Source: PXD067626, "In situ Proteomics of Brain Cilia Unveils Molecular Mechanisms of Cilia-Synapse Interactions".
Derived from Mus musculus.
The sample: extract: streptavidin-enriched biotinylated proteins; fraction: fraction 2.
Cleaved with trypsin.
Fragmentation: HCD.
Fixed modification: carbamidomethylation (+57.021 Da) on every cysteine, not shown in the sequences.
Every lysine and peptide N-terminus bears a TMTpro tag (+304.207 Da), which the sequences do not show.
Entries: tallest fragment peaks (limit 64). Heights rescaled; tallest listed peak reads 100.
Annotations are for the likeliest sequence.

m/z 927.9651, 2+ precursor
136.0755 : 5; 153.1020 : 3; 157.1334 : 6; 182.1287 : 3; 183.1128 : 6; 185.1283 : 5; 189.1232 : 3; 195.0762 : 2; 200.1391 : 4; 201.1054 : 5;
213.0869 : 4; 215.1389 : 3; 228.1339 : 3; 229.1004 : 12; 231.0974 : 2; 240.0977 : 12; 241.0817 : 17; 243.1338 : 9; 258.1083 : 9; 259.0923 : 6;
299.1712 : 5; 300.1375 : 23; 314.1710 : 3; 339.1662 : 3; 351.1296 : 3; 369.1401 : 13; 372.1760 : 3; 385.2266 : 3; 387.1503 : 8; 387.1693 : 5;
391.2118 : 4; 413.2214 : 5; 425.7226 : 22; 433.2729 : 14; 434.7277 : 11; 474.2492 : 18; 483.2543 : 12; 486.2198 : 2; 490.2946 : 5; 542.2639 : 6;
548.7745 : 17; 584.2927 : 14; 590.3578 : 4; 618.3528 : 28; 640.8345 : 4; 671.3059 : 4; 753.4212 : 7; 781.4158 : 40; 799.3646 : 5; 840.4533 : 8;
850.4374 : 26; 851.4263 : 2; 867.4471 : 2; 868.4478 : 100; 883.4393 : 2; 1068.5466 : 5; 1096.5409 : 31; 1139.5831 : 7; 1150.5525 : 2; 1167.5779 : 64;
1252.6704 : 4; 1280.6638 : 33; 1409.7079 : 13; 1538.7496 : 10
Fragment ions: y2 +VA 189.1232; b1 +Q 433.2729; b2 +G 490.2946; b3 +Q 618.3528; b4 +Y 781.4158; b5 +S 868.4478; b7 +PM 1096.5409; b8 +A 1167.5779; b9 +I 1280.6638; b10 +E 1409.7079; b11 +E 1538.7496; y3-H2O 299.1712; b5-H2O 850.4374; b5-NH3 851.4263; b8-NH3 1150.5525; a3 590.3578; a4 753.4212; a5 840.4533; a7 1068.5466; a8 1139.5831; a9 1252.6704; internal AI-CO 157.1334; internal AI 185.1283; internal QV-CO 200.1391; internal PM-CO 201.1054; internal IE-CO 215.1389; internal QV 228.1339; internal PM 229.1004; internal EE-CO 231.0974; internal EQ-H2O 240.0977; internal EE-H2O 241.0817; internal IE 243.1338; internal EQ 258.1083; internal EE 259.0923; internal PMA 300.1375; internal AIE 314.1710; internal EEQ-H2O 369.1401; internal IEE 372.1760; internal EEQ 387.1503; internal SPMA 387.1693; internal PMAI 413.2214; internal EEQV 486.2198; internal PMAIE 542.2639; internal PMAIEE 671.3059; imm Y 136.0755
Likeliest peptide: QGQYSPMAIEEQVA
Match confidence: almost certain
Elemental formula: C74[13C]7H128N18[15N]2O27S
Monoisotopic mass: 1853.9154 Da
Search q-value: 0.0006
Taxon: Mus musculus
Peptide ends: one end was not made by the enzyme
Residues whose order the peaks leave open: P6-M7, V13-A14